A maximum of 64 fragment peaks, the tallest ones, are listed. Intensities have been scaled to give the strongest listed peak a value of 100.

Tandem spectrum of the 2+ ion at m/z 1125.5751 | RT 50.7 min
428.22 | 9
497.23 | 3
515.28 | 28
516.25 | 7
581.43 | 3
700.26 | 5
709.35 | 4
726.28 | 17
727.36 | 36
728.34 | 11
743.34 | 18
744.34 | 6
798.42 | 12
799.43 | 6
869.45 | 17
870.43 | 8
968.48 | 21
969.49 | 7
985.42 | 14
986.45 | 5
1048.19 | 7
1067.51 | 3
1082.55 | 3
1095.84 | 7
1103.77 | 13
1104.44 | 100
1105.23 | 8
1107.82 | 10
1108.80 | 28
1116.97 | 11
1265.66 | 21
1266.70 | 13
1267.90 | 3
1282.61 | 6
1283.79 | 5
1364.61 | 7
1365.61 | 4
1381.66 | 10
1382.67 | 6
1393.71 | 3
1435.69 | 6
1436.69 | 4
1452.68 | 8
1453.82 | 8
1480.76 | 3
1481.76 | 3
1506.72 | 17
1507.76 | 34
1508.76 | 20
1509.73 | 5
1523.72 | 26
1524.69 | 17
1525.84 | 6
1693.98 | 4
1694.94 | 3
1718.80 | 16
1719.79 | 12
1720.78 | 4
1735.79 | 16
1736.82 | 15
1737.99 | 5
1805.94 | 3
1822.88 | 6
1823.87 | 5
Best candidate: (carb)-IRDEADNGAPTVVAAPDSPLAK (prob. 80%)
Measured neutral mass: 2249.136 Da
Peak assignments: 428.22 is b3 or y4, 497.23 is y5-H2O, 515.28 is y5, 516.25 is y5 isotope, 709.35 is y7-H2O, 726.28 is b6-NH3, 727.36 is y7, 728.34 is y7 isotope, 743.34 is b6, 744.34 is b6 isotope, 798.42 is y8, 799.43 is y8 isotope, 869.45 is y9, 870.43 is y9 isotope, 968.48 is y10, 985.42 is b9, 986.45 is b9 isotope, 1067.51 is y11, 1082.55 is b10, 1265.66 is y13, 1266.70 is y13 isotope, 1282.61 is b12, 1283.79 is b12 isotope, 1364.61 is b13-NH3, 1365.61 is b13-NH3 isotope, 1381.66 is b13, 1382.67 is b13 isotope, 1393.71 is y15, 1435.69 is b14-NH3, 1436.69 is b14-NH3 isotope, 1452.68 is b14, 1453.82 is b14 isotope, 1506.72 is b15-NH3, 1507.76 is y16, 1508.76 is y16 isotope, 1523.72 is b15, 1524.69 is b15 isotope, 1693.98 is y18, 1694.94 is y18 isotope, 1718.80 is b17-NH3, 1719.79 is b17-NH3 isotope, 1735.79 is b17, 1736.82 is b17 isotope

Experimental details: Species: Acidithiobacillus caldus. The sample: strain: DSM 8584; genome: GCF_000175575.2; setting: axenic continuous culture, 38 °C; medium: Mackintosh basal salt medium with 5 mM potassium tetrathionate, pH 2.0. The digest was prepared with trypsin. For these measurements the instrument was LTQ Orbitrap Elite and fragmentation was done by CID. Fragment tolerance: 0.5 m/z.